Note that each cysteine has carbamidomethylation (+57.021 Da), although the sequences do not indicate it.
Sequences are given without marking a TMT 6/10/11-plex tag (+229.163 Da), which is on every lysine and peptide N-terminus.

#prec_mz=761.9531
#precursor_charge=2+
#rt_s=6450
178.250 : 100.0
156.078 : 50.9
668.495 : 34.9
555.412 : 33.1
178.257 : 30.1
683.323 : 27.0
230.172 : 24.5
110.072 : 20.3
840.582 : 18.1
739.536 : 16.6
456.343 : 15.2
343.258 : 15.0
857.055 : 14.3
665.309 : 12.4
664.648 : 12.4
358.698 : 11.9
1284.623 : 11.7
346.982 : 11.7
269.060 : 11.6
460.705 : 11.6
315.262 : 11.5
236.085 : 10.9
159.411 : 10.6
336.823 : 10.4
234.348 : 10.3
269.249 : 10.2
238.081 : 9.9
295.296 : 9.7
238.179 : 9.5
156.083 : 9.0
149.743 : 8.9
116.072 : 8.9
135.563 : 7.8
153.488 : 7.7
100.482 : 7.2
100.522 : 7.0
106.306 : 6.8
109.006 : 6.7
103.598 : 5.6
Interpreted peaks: {"156.08": "y1", "683.32": "y6", "343.26": "b1", "456.34": "b2", "555.41": "b3", "668.50": "b4", "739.54": "b5", "840.58": "b6", "665.31": "y6-18", "315.26": "a1", "110.07": "imm(H)", "230.17": "intact tag"}
Sequences that fit: {"LIVIATPPEGFH": "very high, 99%"}
PTMs: only the fixed ones | Share of listed intensity explained: 43% | Cleavages seen: 7 of 11 | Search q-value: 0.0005 | From protein: Transcriptional regulator, XRE family (Dhaf_1034, B8FZM0) | Organism: Desulfitobacterium hafniense | Measured neutral mass: 1521.892 Da | Stretches of unproven order: P7-F11

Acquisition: In terms of species, the sample is from Desulfitobacterium hafniense DCB-2. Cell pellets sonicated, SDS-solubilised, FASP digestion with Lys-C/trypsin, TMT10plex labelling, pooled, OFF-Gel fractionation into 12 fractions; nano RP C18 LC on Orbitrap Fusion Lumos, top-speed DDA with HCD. Sample details: strain: DCB-2; material: cells; extract: OFF-Gel peptide fraction; fraction: 05. Enzyme: trypsin. Acquisition: HCD on Orbitrap Fusion Lumos.